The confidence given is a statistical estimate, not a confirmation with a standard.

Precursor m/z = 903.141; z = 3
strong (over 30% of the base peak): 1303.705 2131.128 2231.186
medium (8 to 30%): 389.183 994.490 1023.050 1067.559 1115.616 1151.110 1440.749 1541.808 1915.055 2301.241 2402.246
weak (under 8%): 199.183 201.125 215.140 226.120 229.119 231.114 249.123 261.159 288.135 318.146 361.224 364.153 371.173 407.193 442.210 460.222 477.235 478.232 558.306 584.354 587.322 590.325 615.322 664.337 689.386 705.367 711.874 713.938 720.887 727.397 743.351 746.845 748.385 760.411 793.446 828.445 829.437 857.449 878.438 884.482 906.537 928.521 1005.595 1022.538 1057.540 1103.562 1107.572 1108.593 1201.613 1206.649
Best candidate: ASFTAVSEFLLTHPVLSFGVQDVSR (prob. 99%)
Formula: C124H191N31O37
Monoisotopic mass: 2706.4017 Da
Explained intensity: 69%
Backbone bonds with an ion: 14 of 24
Source protein: Enhancer of mRNA-decapping protein 4 (edc4, Q1LUT1)
Position in protein: 441-465
Species: Danio rerio
Stretches of unproven order: A1-F3, S17-D22, V23-R25
Assignments:
  361.224 y3
  994.490 y9
  1107.572 y10
  1206.649 y11
  1303.705 y12
  1440.749 y13
  720.887 y13^2
  1541.808 y14
  884.482 y16^2
  1915.055 y17
  1022.538 y18^2
  2131.128 y19
  1115.616 y20^2
  2301.241 y21
  1151.110 y21^2
  2402.246 y22
  407.193 b4
  478.232 b5
  664.337 b7
  857.449 b16^2
  711.874 y13-H2O^2
  1057.540 y19-NH3^2
  288.135 b3-H2O
  389.183 b4-H2O
  460.222 b5-H2O
  201.125 int(LS)
  215.140 int(LT)
  231.114 int(FT-H2O)
  249.123 int(FT)
  261.159 int(FL)
  364.153 int(SEF)
  477.235 int(SEFL)

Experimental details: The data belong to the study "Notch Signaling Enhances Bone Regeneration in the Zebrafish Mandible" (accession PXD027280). Organism(s): Danio rerio. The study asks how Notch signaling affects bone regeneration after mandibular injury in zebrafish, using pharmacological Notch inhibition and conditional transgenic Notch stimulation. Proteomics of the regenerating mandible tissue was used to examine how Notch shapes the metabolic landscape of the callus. Experimental condition: material: regenerating mandible tissue. Digestion protease: trypsin. Data acquired on Q Exactive HF. The software merged each recognised isotope cluster into one peak at charge 1.